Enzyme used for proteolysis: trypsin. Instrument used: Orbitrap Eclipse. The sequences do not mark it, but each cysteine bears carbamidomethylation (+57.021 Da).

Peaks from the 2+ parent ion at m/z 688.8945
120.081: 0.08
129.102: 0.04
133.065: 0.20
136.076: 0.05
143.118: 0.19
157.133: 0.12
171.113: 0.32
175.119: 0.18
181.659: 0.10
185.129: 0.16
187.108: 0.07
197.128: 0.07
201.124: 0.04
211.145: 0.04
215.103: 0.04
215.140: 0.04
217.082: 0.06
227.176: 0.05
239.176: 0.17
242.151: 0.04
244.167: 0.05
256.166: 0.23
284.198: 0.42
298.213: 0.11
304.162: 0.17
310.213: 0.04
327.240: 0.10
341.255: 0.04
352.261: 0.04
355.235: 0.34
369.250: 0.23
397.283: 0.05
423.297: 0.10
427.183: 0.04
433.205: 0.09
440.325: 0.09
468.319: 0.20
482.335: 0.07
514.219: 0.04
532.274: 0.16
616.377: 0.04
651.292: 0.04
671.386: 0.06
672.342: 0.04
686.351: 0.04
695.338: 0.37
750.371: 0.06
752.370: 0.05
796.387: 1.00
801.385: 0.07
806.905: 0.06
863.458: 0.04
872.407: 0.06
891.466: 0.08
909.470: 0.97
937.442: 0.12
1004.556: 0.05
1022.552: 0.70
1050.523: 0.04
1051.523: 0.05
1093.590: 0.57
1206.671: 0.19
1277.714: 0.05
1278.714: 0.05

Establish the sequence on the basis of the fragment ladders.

The uncharged mass of the precursor at m/z 688.8945 (2+) is 1375.774 Da.

From the C-terminus, the y series, with water plus one proton (19.018) as its origin:
y1 175.119: +156.101 = R
y2 304.162: +129.043 = E
y3 433.205: +129.043 = E
y4 532.274: +99.069 = V
y5 695.338: +163.064 = Y
y6 796.387: +101.049 = T
y7 909.470: +113.083 = L/I
y8 1022.552: +113.082 = L/I
y9 1093.590: +71.038 = A
y10 1206.671: +113.081 = L/I
y11 1277.714: +71.043 = A
MH+ minus the last y ion: 99.07 = V

Start at 1.007 (a proton) and follow the b series from the N-terminus:
b2 171.113: +170.106 = a gap that could be A + V, or G + L/I
b3 284.198: +113.085 = L/I
b4 355.235: +71.037 = A
b5 468.319: +113.084 = L/I

Spectrum assigned to VALALLTYVEER (calc. 1375.771 Da). The steps do not tell L from I, so the letters chosen there are not shown by the ladders.

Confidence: very high, 99%
Peak labels: 136.076 = imm. Y | 143.118 = a2 | 157.133 = int. AL-CO | 171.113 = b2 | 175.119 = y1 | 185.129 = int. AL | 197.128 = int. LT-H2O | 215.140 = int. LT | 227.176 = int. LL | 256.166 = int. ALA | 284.198 = b3 | 298.213 = int. LAL | 304.162 = y2 | 327.240 = a4 | 355.235 = b4 | 369.250 = int. ALAL | 433.205 = y3 | 440.325 = a5 | 468.319 = b5 | 532.274 = y4 | 695.338 = y5 | 796.387 = y6 | 891.466 = y7-H2O | 909.470 = y7 | 1022.552 = y8 | 1093.590 = y9 | 1206.671 = y10 | 1277.714 = y11 | 1278.714 = y11 13C